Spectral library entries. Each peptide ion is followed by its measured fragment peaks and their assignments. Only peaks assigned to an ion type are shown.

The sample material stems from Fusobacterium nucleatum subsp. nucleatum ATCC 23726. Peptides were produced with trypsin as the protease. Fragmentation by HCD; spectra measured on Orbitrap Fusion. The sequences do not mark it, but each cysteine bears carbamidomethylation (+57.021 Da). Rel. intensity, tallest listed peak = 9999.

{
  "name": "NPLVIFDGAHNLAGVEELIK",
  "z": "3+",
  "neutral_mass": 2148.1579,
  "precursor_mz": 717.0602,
  "masses": [183.148,184.108,185.165,195.075,211.145,212.102,213.161,259.092,260.196,261.160,297.188,307.176,308.162,310.212,325.187,373.283,407.232,424.256,502.317,611.841,631.361,675.876,733.378,787.467,806.927,807.422,858.494,863.457,913.006,971.570,1085.623,1222.690],
  "heights": [2845,1714,2144,2156,3368,4956,2719,1843,3444,996,1342,2894,7779,1374,9999,1772,1873,3444,1032,2832,1487,2263,1502,4329,3947,4735,4902,4832,2441,3362,4195,1662],
  "ion": ["internal-PL-CO","a2","internal-LV-CO","b2-NH3","internal-PL","b2","internal-LV","internal-EE","y2","internal-IF","a3","b3-H2O","b3-NH3","internal-PLV","b3","y3","b4-NH3","b4","y4","y11^2","y5","y13^2","y14^2","y7","y15^2","y15^2 iso1","y8","y16^2","y17^2","y9","y10","y11"]
}
Confidence: confident

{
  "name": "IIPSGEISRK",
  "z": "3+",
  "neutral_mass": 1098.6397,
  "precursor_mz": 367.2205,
  "masses": [129.102,130.086,147.112,199.180,224.103,227.176,242.113,274.104,357.224,371.159,373.212,390.248,437.247,503.329,632.366,672.373,689.396,758.425,759.408,776.429],
  "heights": [5502,1127,1732,7680,615,1014,507,1507,507,644,1361,1688,674,2641,821,493,4257,1005,1105,9999],
  "ion": ["y1-H2O","y1-NH3","y1","a2","internal-PSG-H2O","b2","internal-PSG","internal-SGE","internal-ISR","internal-PSGE","y3-NH3","y3","y8^2","y4","y5","y6-NH3","y6","y7-H2O","y7-NH3","y7"]
}
Confidence: confident